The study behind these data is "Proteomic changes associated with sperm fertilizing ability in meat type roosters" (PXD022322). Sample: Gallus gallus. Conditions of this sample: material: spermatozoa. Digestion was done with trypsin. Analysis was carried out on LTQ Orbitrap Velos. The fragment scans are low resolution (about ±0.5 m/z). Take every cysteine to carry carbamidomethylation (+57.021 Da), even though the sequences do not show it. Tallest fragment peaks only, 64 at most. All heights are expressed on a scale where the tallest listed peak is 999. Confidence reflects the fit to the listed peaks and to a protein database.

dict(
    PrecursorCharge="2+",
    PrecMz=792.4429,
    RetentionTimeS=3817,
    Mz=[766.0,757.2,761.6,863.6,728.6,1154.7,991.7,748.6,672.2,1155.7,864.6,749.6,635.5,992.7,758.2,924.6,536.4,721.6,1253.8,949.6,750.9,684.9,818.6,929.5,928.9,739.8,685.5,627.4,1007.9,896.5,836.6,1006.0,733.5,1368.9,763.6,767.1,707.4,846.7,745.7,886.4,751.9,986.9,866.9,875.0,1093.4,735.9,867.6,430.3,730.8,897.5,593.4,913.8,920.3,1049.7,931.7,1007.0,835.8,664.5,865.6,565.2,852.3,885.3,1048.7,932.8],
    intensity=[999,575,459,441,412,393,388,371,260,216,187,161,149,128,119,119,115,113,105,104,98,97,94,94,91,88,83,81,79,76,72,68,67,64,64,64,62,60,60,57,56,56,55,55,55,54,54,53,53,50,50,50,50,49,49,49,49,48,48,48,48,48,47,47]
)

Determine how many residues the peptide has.
13 residues long.

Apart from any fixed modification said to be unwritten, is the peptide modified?
Negative.

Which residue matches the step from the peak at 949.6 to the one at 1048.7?
A difference of 99.1 is observed; it matches valine (V), residue mass 99.1.

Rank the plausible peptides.
KSDVYKDIVTFLR - 99%

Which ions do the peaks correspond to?
m/z 863.6: y7
m/z 728.6: y12++
m/z 1154.7: y9
m/z 991.7: y8
m/z 748.6: y6
m/z 1155.7: y9 M+1
m/z 864.6: y7 M+1
m/z 749.6: y6 M+1
m/z 635.5: y5
m/z 992.7: y8 M+1
m/z 536.4: y4
m/z 721.6: b6
m/z 1253.8: y10
m/z 949.6: b8
m/z 684.9: y11++
m/z 818.6: b7-H2O
m/z 627.4: y10++
m/z 836.6: b7
m/z 1368.9: y11
m/z 846.7: y7-NH3
m/z 430.3: b4
m/z 593.4: b5
m/z 931.7: b8-H2O
m/z 1048.7: b9

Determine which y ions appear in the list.
y4, y5, y6, y7, y8, y9, y10, y11 and y12.

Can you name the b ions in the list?
b4, b5, b6, b7, b8 and b9.

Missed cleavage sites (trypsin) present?
n = 2; after K1 and K6.

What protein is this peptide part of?
Outer dynein arm docking complex subunit 2 (ARMC4, A0A8V0XG65), residues 331 to 343.